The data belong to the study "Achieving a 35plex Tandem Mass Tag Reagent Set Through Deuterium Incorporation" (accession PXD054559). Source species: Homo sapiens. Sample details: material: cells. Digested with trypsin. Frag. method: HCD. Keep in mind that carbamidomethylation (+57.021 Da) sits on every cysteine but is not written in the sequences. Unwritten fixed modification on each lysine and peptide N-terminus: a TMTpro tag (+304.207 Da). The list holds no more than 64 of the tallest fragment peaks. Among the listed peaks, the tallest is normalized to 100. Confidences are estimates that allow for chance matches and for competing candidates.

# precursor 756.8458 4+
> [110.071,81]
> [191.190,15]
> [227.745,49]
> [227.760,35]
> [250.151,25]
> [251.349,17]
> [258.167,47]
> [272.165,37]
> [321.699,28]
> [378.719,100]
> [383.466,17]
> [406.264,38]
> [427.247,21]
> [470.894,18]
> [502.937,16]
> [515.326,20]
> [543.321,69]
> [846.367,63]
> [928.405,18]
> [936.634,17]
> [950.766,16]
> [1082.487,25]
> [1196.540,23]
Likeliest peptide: THVNPMDEEENEVNHVNGEQENR
Chance of being right: 90%
PTMs: only the fixed ones
Molecular formula: C116[13C]7H191N37[15N]2O48S
Monoisotopic mass: 3023.3600 Da
Cleavages seen: 9 of 22
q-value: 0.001
From protein: WD repeat-containing protein 48 (WDR48, Q8TAF3)
Protein's organism: Homo sapiens
Precursor neutral mass: 3023.354 Da
Residues the ladder does not order: M6-V13, H15-V16, N17-N22
Annotation: b4++ at 378.719; immonium H at 110.071; b2 at 543.321; y7 at 846.367; b1 at 406.264; b2++ at 272.165; b3++ at 321.699; y9 at 1082.487; y10 at 1196.540; b5++ at 427.247; a2 at 515.326; y8-NH3 at 928.405; b22+++ at 950.766